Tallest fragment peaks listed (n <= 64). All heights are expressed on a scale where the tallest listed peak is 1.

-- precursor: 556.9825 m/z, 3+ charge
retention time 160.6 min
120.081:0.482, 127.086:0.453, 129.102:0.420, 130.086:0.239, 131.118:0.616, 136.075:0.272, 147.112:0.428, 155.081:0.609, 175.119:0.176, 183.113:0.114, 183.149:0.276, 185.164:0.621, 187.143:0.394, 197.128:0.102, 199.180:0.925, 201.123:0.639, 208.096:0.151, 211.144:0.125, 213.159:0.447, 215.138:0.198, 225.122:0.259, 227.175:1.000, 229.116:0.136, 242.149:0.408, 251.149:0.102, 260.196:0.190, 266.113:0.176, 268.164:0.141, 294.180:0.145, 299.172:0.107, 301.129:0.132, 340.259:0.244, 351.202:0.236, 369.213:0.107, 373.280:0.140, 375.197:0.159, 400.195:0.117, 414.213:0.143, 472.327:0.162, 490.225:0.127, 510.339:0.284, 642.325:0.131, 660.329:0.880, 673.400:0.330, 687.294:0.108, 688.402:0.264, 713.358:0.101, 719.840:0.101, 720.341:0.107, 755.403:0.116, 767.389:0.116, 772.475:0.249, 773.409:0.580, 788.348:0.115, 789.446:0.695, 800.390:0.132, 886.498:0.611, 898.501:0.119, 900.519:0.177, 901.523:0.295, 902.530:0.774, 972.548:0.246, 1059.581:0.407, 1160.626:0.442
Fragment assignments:
y_1 +K	147.112
y_2 +L	260.196
y_3 +I	373.280
y_3²⁺	187.143
y_4 +H	510.339
y_5 +Y	673.400
y_6 +V	772.475
y_8 +AE	972.548
y_9 +S	1059.581
y_10 +T	1160.626
b_2 +LQ	242.149
b_3 +G	299.172
y_1-H2O	129.102
y_1-NH3	130.086
b_2-NH3	225.122
int(GPL)	268.164
int(GPLT)	369.213
int(VYH)	400.195
int(YHI)	414.213
Imm-Y	136.075
ID: LQGPLTSAEVYHILK
Confidence in the match: confident
Modified residues: none; Monoisotopic mass: 1667.9247 Da; Share of listed intensity explained: 28%; Backbone bonds with an ion: 11 of 14; Protein: Glycerol-3-phosphate dehydrogenase 1-like protein (gpd1l, Q5XIZ6); Location: 299-313; Organism: Danio rerio; Observed mass: 1667.926 Da; Order not shown by the fragments: L1-Q2, P4-L5, A8-E9

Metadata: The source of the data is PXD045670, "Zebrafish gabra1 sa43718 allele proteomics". This one is from Danio rerio. The peptides result from digestion with trypsin. Acquired on Q Exactive.